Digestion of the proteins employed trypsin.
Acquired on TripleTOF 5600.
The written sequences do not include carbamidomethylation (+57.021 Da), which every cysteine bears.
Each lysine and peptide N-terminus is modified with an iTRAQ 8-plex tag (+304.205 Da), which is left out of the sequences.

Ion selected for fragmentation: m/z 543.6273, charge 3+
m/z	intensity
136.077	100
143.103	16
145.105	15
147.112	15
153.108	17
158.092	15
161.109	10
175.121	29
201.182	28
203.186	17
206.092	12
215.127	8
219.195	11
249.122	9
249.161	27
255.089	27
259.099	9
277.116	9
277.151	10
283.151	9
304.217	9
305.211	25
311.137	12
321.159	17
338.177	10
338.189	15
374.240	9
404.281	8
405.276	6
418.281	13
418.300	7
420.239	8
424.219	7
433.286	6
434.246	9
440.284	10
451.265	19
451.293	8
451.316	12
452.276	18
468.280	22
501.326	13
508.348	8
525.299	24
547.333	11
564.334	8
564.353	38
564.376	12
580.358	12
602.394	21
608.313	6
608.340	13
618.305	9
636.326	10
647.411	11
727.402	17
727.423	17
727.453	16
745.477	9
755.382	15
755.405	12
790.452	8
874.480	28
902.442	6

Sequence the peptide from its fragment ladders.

The precursor appears at m/z 543.6273 with charge 3+; its neutral mass is 1627.860 Da.

Start at 19.018 (water plus a proton) and follow the y series from the C-terminus:
y1 175.121: +156.103 = R
y2 338.177: +163.056 = Y
y3 451.265: +113.088 = L/I
y4 564.353: +113.088 = L/I
y5 727.423: +163.070 = Y
y6 874.480: +147.057 = F
Interval from the last y ion to the full peptide (MH+): 754.39 = residues left unassigned

In the b series, reading runs from the N-terminus and begins at a proton (1.007):
b1 468.280: +467.273 = Y with the terminal +304.21
b2 525.299: +57.019 = G
b4 755.382: +230.083 = maybe E + T; order not shown
b5 902.442: +147.060 = F

These singly charged ions give only part of the sequence: YG{230.083}FYLLYR. Mass does not tell L from I, so L stands for either.

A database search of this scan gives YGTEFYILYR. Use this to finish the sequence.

230.083: TE, 230.090 by calculation
The whole peptide comes to 1627.855 Da, against 1627.860 measured.

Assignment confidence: 99%
Peak assignments: 136.077 Y immonium, 564.353 y4, 175.121 y1, 874.480 y6, 305.211 whole tag, 525.299 b2, 468.280 b1, 451.265 y3, 727.423 y5, 321.159 y2-NH3, 755.382 b4, 158.092 y1-NH3, 608.340 b3-H2O, 547.333 y4-NH3, 338.177 y2, 440.284 a1, 434.246 y3-NH3, 902.442 b5